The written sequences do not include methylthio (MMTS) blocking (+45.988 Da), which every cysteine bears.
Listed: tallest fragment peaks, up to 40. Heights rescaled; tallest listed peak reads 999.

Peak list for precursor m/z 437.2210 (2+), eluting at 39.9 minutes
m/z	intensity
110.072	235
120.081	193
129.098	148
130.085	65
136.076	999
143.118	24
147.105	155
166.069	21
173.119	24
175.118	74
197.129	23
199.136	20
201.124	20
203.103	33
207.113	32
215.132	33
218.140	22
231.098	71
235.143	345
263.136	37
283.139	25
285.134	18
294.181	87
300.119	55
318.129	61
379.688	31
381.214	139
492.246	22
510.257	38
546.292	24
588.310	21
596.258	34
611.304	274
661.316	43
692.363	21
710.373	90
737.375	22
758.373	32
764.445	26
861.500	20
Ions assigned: 136.076 [Imm-Y], 235.143 [a(2)+], 611.304 [y(5)+], 120.081 [Imm-F], 381.214 [y(3)+], 710.373 [y(6)+], 294.181 [y(2)+], 231.098 [int. TE], 130.085 [y(1)-NH3+], 318.129 [int. TES], 300.119 [int. TES-H2O], 510.257 [y(4)+], 263.136 [b(2)+], 203.103 [int. TE-CO], 492.246 [y(4)-H2O+], 692.363 [y(6)-H2O+], 201.124 [int. VT]
Rank 1: YVTESFK (0.99)
Formula: C41H60N8O13
Share of listed intensity explained: 70%
Bond coverage: 5 of 6
Protein: Branched-chain-amino-acid aminotransferase (BCAT1, A0A8V0YKJ7)
Observed mass: 872.427 Da
Residues whose order the peaks leave open: F6-K7

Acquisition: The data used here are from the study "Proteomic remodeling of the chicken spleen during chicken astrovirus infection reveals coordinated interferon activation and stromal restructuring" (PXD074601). The sample was sourced from Gallus gallus. The enzyme used for digestion was trypsin. Which instrument? Q Exactive.